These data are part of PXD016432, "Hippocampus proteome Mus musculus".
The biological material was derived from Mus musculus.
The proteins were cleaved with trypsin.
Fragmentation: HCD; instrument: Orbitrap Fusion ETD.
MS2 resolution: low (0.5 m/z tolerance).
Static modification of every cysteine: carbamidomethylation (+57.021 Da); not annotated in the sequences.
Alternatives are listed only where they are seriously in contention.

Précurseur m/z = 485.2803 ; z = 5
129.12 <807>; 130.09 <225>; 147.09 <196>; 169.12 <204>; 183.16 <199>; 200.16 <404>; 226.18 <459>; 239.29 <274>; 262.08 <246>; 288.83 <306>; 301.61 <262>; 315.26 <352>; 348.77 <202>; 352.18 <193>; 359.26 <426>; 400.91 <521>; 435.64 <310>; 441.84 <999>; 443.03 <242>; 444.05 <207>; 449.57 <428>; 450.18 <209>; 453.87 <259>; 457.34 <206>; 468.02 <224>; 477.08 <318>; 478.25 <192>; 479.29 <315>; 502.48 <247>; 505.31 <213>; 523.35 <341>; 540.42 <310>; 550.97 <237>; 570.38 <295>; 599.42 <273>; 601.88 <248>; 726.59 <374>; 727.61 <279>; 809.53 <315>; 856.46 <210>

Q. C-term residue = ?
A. Lysine [K].

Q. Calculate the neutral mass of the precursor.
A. Take the m/z, subtract 1.00728, multiply what remains by 5, and you get 2421.365 Da.

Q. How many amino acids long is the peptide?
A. 24 residues in total.

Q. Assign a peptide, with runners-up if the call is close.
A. RAHGTPPPVSPKPPPPPTAPKPAK, 0.99

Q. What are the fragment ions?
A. a1 or y1-H2O = 129.12, y1 = 147.09, b3++ = 183.16, a2 or y2-H2O = 200.16, y3 = 315.26, b7++ = 359.26, b13+++ = 441.84, y9++ = 453.87, b9++ = 457.34, y10++ = 502.48, b5-H2O = 505.31, b5 = 523.35, y5 = 540.42, y11++ = 550.97, y12++ = 599.42, y18+++ = 601.88, y8 = 809.53, b17++ = 856.46

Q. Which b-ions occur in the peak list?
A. b3, b5, b7, b9, b13 and b17.